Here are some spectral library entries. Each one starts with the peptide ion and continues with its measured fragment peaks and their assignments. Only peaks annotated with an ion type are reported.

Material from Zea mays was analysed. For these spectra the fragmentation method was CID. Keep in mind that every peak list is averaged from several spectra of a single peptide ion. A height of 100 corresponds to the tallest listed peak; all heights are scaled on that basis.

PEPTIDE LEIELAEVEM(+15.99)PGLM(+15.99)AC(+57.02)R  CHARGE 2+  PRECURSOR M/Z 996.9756
<peaks>
356.2118=8 b3+
406.1801=11 y3+
485.2524=27 b4+
553.2131=14 y4+
570.3413=9 a5+
598.3355=23 b5+
666.2985=6 y5+
669.3715=31 b6+
756.3706=8 y7-CH4SO+
798.4133=35 b7+
819.3588=7 y14++
820.3688=100 y7+
875.8993=8 y15++
897.4803=35 b8+
964.9625=10 precursor-CH4SO++
967.4034=30 y8+
987.9587=11 precursor-H2O++
1026.5212=23 b9+
1096.4443=33 y9+
1173.5580=23 b10+
1195.5129=17 y10+
1324.5540=12 y11+
1395.5918=8 y12+
</peaks>
Chance of being right: 99%